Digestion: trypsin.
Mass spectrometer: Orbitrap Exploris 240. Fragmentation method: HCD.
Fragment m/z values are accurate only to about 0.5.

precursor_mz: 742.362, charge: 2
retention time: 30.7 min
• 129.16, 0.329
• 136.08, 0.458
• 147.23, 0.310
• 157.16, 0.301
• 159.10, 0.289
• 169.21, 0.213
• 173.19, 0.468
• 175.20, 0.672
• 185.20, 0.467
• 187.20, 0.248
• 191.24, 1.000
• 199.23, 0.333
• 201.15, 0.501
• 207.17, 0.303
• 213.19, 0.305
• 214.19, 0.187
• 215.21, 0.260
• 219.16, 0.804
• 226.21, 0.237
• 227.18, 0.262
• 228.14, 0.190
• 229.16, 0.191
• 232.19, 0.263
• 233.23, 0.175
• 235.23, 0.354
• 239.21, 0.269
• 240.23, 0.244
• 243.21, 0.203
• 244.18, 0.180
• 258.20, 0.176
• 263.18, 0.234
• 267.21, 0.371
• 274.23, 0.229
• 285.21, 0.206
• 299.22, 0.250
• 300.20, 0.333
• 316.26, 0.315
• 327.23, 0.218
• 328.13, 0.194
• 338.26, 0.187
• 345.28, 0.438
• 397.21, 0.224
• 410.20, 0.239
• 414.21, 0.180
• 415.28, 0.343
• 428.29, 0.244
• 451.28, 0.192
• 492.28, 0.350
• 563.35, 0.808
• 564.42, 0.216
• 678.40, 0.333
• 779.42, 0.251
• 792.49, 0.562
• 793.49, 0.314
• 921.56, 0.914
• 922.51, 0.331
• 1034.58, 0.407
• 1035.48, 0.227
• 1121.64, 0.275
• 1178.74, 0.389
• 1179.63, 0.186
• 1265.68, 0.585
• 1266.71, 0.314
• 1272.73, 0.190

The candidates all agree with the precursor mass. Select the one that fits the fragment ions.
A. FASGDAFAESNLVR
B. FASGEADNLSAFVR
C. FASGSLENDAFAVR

Option C, FASGSLENDAFAVR. Matched b and y ions: 6 for A, 11 for B and 13 for C.

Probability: 99%
Explained peaks: y1 at 175.20, y2 at 274.23, y3 at 345.28, y4 at 492.28, y6 at 678.40, y7 at 792.49, y8 at 921.56, y9 at 1034.58, y10 at 1121.64, y11 at 1178.74, y12 at 1265.68, b2 at 219.16, y1-H2O at 157.16, y3-H2O at 327.23, b2-H2O at 201.15, a2 at 191.24, y5 or b6 at 563.35, y7 13C at 793.49, y8 13C at 922.51, y9 13C at 1035.48, y11 13C at 1179.63, y12 13C at 1266.71